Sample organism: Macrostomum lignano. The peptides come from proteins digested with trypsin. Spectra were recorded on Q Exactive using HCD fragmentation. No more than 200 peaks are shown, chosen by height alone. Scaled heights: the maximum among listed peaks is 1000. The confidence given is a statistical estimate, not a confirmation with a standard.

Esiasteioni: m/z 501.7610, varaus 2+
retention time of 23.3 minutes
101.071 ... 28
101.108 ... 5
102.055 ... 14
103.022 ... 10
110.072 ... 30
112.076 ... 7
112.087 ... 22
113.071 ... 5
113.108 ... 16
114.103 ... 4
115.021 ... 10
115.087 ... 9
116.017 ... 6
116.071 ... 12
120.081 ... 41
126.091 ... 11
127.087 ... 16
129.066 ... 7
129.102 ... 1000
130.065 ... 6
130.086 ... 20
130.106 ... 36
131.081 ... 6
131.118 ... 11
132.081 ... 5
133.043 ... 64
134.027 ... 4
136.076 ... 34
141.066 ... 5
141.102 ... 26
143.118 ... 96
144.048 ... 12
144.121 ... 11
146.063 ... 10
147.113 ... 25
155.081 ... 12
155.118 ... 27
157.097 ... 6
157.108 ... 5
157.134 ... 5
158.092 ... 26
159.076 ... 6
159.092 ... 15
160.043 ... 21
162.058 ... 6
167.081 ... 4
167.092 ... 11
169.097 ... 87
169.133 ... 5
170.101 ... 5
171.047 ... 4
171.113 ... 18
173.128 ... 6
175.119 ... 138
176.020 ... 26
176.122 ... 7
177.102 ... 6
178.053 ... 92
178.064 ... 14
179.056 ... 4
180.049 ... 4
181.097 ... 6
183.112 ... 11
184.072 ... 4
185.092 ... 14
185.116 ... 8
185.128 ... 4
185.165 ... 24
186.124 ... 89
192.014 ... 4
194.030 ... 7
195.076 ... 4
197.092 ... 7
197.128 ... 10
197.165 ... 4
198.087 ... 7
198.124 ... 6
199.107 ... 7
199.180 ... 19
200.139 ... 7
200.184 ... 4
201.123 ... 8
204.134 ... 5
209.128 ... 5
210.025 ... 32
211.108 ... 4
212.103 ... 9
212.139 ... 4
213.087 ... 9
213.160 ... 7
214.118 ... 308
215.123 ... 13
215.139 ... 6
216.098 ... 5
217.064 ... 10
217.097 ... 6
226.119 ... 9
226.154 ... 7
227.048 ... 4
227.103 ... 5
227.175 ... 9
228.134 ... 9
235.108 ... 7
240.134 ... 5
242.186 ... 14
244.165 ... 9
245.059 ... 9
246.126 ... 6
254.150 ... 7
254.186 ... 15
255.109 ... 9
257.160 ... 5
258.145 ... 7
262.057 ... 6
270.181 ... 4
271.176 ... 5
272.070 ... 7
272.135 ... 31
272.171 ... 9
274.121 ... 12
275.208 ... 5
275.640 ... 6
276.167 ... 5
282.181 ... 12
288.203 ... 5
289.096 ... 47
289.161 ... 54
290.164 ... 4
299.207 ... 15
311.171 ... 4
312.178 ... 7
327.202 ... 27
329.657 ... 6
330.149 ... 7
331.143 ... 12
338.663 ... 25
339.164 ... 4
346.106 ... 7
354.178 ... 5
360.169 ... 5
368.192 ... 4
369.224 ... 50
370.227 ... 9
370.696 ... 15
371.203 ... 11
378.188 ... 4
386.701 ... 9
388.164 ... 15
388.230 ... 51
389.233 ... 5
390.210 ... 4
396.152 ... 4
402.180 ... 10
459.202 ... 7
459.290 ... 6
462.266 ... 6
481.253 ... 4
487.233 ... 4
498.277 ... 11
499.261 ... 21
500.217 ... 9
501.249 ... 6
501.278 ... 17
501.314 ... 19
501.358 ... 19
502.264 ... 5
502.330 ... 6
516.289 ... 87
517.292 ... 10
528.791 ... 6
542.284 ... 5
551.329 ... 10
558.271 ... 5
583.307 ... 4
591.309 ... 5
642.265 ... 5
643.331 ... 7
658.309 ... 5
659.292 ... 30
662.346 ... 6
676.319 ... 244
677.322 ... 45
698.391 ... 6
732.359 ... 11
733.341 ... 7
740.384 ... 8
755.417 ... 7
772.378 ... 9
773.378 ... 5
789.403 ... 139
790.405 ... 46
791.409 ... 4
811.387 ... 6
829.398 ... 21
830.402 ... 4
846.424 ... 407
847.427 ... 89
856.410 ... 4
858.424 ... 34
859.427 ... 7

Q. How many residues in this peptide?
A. A total of 8 residues.

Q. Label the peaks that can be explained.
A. y1 = 175.119, y2 = 289.161, y3 = 388.230, y4 = 516.289, y5 = 676.319, y5^2+ = 338.663, y6 = 789.403, y7 = 846.424, b1 = 157.097, b2 = 214.118, b3 = 327.202, b4 = 487.233, y1-H2O = 157.108, y1-NH3 = 158.092, y2-NH3 = 272.135, y3-NH3 = 371.203, y4-H2O = 498.277, y4-NH3 = 499.261, y5-NH3 = 659.292, y5-NH3^2+ = 330.149, y6-NH3 = 772.378, y7-NH3 = 829.398, a1 = 129.102, a2 = 186.124, a3 = 299.207, int(GL-CO) = 143.118, int(GL) = 171.113, int(QV-CO) = 200.139, int(QV) = 228.134, int(LC(cam)-CO) = 246.126, int(LC(cam)) = 274.121, int(C(cam)Q) = 289.096, int(GLC(cam)) = 331.143, int(C(cam)QV) = 388.164, int(LC(cam)Q) = 402.180, int(GLC(cam)Q) = 459.202, int(LC(cam)QV) = 501.249, Imm-Q = 101.071, Imm-R-NH3 = 112.087, Imm-C(cam) = 133.043, a1 M+1 = 130.106, int(GL-CO) M+1 = 144.121, y1 M+1 = 176.122, b2 M+1 = 215.123, y2 M+1 = 290.164, y5^2+ M+1 = 339.164, y3 M+1 = 389.233, y4 M+1 = 517.292, y5 M+1 = 677.322, y6-NH3 M+1 = 773.378, y6 M+1 = 790.405, y6 M+2 = 791.409, y7-NH3 M+1 = 830.402, y7 M+1 = 847.427

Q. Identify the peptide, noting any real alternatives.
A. (cam)-VGLC(cam)QVNR 85%

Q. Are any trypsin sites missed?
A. Missed cleavages: none.

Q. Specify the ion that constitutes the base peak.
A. m/z 129.102, ion a1, the first residue (V), charge 1+, minus CO.